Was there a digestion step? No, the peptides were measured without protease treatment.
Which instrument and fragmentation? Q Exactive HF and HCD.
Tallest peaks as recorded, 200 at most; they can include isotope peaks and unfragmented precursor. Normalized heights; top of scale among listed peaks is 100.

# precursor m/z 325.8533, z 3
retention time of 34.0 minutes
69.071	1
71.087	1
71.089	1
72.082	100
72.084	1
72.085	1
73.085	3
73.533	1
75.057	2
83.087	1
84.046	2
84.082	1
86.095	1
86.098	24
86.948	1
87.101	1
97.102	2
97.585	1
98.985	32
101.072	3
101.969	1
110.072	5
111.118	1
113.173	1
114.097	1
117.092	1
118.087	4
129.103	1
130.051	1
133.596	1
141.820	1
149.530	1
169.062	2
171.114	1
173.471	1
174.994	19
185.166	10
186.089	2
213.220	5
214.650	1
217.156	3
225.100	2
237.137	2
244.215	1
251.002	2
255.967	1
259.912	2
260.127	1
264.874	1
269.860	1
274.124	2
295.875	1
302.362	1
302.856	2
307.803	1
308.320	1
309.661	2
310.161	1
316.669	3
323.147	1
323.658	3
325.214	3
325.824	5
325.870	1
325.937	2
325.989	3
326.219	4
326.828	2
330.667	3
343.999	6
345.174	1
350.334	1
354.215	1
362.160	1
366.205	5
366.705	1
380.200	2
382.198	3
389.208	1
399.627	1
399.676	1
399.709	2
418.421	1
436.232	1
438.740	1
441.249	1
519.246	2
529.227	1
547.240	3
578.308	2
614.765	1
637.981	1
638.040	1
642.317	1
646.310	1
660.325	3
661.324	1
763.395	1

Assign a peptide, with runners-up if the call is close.
1. VLGQHSHVV	0.99

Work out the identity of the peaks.
- y1, 118.087
- y2, 217.156
- y3, 354.215
- y4, 441.249
- y5, 578.308
- y7, 763.395
- y7^2+, 382.198
- y8^2+, 438.740
- b7^2+, 380.200
- y6-NH3^2+, 345.174
- a2, 185.166
- internal-LG, 171.114
- internal-GQ, 186.089
- internal-HS, 225.100
- internal-HV, 237.137
- internal-GQH, 323.147
- internal-HSH, 362.160
- internal-LGQH, 436.232
- immonium V, 72.082
- immonium Q-NH3, 84.046
- immonium L/I, 86.098
- immonium Q, 101.072
- immonium H, 110.072
- immonium V 13C, 73.085
- immonium L/I 13C, 87.101

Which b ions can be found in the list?
b7.

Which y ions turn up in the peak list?
y1, y2, y3, y4, y5, y7 and y8.